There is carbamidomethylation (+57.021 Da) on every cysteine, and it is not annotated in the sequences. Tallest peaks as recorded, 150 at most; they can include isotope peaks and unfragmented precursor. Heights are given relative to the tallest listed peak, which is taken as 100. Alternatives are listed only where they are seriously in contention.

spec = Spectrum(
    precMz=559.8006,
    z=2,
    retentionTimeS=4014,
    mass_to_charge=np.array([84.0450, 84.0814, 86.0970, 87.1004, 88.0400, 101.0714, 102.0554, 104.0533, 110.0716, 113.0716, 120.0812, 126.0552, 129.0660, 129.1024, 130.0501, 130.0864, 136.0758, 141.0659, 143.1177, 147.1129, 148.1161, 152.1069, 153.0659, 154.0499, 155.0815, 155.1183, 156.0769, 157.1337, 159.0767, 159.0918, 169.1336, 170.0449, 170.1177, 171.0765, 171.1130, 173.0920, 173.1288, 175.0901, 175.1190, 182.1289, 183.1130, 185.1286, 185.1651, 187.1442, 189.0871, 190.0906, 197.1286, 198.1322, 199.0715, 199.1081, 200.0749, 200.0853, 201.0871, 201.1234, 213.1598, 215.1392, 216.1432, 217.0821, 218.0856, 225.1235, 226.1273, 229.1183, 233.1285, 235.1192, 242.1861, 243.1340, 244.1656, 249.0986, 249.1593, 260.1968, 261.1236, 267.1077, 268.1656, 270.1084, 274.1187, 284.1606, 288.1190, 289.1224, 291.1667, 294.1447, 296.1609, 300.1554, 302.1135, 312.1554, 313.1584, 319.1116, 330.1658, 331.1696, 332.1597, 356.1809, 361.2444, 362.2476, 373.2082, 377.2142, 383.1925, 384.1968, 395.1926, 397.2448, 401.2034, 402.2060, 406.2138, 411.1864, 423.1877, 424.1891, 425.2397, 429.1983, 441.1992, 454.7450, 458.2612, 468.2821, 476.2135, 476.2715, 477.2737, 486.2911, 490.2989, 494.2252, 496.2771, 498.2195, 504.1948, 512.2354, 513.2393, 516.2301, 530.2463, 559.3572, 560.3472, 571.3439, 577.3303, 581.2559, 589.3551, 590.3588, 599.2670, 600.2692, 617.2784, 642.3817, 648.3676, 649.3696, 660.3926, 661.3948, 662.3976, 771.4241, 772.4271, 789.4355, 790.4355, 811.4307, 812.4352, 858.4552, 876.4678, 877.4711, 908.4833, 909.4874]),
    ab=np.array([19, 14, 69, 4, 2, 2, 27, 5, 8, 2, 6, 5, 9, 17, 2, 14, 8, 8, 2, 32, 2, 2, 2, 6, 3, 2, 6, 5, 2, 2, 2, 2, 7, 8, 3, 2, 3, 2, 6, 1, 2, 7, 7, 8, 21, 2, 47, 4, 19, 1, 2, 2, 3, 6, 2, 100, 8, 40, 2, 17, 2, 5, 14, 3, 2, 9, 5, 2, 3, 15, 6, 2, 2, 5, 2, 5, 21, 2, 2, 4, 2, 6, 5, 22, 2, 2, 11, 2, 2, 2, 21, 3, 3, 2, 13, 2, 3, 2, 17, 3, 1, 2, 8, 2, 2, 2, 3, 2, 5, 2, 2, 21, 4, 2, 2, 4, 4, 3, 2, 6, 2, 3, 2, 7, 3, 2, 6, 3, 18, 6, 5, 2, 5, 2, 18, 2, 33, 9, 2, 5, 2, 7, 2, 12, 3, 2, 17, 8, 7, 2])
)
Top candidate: ELSEALDTIK
P(correct): 99%
Not ruled out: none found
Modifications: none
Formula: C48H83N11O19
Theoretical neutral mass: 1117.5867 Da
Matched intensity: 66%
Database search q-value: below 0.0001
Neutral mass: 1117.587 Da
Stretches of unproven order: E1-L2
Fragment matches: y1 at 147.11; y2 at 260.20; y3 at 361.24; y4 at 476.27; y5 at 589.36; y6 at 660.39; y7 at 789.44; y8 at 876.47; b2 at 243.13; b3 at 330.17; b5 at 530.25; y1-H2O at 129.10; y1-NH3 at 130.09; y2-H2O at 242.19; y4-H2O at 458.26; y5-H2O at 571.34; y6-H2O at 642.38; y7-H2O at 771.42; y8-H2O at 858.46; b2-H2O at 225.12; b3-H2O at 312.16; b4-H2O at 441.20; b5-H2O at 512.24; a1 at 102.06; a2 at 215.14; int AL-CO at 157.13; int EA-CO at 173.09; int LS-CO at 173.13; int LS-H2O at 183.11; int AL at 185.13; int SE-CO at 189.09; int SE-H2O at 199.07; int EA at 201.09; int LS at 201.12; int SE at 217.08; int LD at 229.12; int SEA-H2O at 270.11; int SEA at 288.12; int ALD at 300.16; int LSEA at 401.20; int EALD at 429.20; immonium E-H2O at 84.05; immonium K-NH3 at 84.08; immonium L/I at 86.10; immonium D at 88.04; immonium L/I isotope at 87.10; y1 isotope at 148.12; int SE-CO isotope at 190.09; int SE-H2O isotope at 200.07; a2 isotope at 216.14; int SE isotope at 218.09; b2-H2O isotope at 226.13; int SEA isotope at 289.12; b3-H2O isotope at 313.16; b3 isotope at 331.17; y3 isotope at 362.25; int LSEA isotope at 402.21; y4 isotope at 477.27; b5-H2O isotope at 513.24; y5 isotope at 590.36; y6 isotope at 661.39; y6 2nd isotope at 662.40; y7-H2O isotope at 772.43; y7 isotope at 790.44; y8 isotope at 877.47

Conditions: The biological source of the sample is Staphylococcus aureus. Experimental condition: strain: SA191REV (sequence type 239); material: cells; medium: LB. The protease used was trypsin. The data come from Q Exactive HF.